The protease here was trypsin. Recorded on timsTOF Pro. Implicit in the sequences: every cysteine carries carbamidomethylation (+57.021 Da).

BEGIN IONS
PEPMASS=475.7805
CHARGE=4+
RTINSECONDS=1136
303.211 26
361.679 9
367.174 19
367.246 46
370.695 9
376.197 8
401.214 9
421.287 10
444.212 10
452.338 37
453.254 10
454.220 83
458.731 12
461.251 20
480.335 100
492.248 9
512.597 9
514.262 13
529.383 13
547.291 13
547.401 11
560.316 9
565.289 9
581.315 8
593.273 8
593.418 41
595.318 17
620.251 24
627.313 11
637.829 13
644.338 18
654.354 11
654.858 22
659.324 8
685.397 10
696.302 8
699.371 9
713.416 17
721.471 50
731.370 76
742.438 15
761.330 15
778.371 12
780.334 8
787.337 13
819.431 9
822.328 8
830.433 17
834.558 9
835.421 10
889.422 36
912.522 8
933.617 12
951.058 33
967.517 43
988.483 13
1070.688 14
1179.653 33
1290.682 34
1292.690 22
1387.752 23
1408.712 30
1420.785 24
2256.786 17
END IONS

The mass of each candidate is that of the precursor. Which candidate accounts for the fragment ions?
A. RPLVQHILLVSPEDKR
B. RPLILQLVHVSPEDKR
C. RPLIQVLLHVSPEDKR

B - RPLILQLVHVSPEDKR. Tally of matched b and y ions: 7 for A, 15 for B and 10 for C.

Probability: 99%
Labelled peaks:
  480.34 b(4)
  731.37 y(6)
  721.47 b(6)
  367.25 b(3)
  593.42 b(5)
  452.34 a(4)
  1290.68 y(11)-NH3
  1179.65 y(10)
  303.21 y(2)
  1420.79 y(12)
  644.34 y(5)
  830.43 y(7)
  1070.69 b(9)
  547.29 y(4)
  933.62 b(8)
  654.35 y(11)++
  627.31 y(5)-NH3
  834.56 b(7)
  401.21 y(3)-NH3
  581.32 y(10)-H2O++